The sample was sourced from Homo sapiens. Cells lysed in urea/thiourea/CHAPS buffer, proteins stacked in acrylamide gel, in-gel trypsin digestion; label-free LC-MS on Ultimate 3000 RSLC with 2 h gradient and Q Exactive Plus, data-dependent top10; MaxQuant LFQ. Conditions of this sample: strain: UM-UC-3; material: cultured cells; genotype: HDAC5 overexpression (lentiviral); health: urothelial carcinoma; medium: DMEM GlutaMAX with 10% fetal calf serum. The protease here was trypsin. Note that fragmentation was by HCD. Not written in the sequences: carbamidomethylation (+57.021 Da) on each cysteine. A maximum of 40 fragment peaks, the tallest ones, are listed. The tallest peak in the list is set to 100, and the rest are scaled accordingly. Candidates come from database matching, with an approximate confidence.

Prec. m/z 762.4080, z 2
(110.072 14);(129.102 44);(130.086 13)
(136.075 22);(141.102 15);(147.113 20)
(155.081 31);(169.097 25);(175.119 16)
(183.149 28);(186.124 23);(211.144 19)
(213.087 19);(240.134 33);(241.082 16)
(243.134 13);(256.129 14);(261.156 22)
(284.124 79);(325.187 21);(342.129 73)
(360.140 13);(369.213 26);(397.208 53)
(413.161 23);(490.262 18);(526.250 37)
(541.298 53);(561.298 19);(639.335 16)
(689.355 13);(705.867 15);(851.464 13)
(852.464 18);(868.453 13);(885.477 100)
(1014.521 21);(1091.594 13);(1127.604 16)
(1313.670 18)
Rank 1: LPGELEPVQATQNK
How sure: very high
Intensity explained: 58% | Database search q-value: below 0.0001 | Order not fixed by the main ion series: G3-E4, P7-V8, T11-Q12
Explained peaks: y1 +K = 147.113 | y2 +N = 261.156 | y4 +TQ = 490.262 | y5 +A = 561.298 | y6 +Q = 689.355 | y8 +PV = 885.477 | y9 +E = 1014.521 | y10 +L = 1127.604 | y12 +GE = 1313.670 | y13²⁺ +P = 705.867 | b2 +LP = 211.144 | b4 +GE = 397.208 | b6 +LE = 639.335 | y1-H2O = 129.102 | y1-NH3 = 130.086 | y8-NH3 = 868.453 | a2 = 183.149 | a4 = 369.213 | int. PGE = 284.124 | int. PVQ = 325.187 | int. PGELE = 526.250